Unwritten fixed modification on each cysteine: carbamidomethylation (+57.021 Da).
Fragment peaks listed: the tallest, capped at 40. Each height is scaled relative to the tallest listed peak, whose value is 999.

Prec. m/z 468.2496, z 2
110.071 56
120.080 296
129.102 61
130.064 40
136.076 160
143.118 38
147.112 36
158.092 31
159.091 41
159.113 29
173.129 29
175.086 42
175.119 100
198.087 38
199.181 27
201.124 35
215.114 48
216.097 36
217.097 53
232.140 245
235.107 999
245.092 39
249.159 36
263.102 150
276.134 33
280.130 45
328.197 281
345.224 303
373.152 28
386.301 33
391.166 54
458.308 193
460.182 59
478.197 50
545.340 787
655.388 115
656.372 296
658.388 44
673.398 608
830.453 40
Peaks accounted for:
120.080  imm(F)
158.092  y1-NH3
173.129  int SI-CO
175.119  y1
198.087  int QS-H2O
201.124  int SI
215.114  y2-NH3
216.097  int QS
232.140  y2
235.107  a2
245.092  b2-H2O
263.102  b2
276.134  int FQ
328.197  y3-NH3
345.224  y3
373.152  b3-H2O
458.308  y4
460.182  b4-H2O
478.197  b4
545.340  y5
655.388  y6-H2O
656.372  y6-NH3
673.398  y6
Suggested sequence: DFQSIIGR
Confidence: 0.99
PTMs: none | Chemical formula: C41H66N12O13 | Calculated mass: 934.4872 Da | Precursor error: -2.8 ppm | Explained intensity: 85% | Backbone bonds with an ion: 6 of 7 | Measured neutral mass: 934.485 Da | Stretches of unproven order: D1-F2

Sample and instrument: Digestion: trypsin. MS/MS on LTQ Orbitrap, fragmentation by HCD.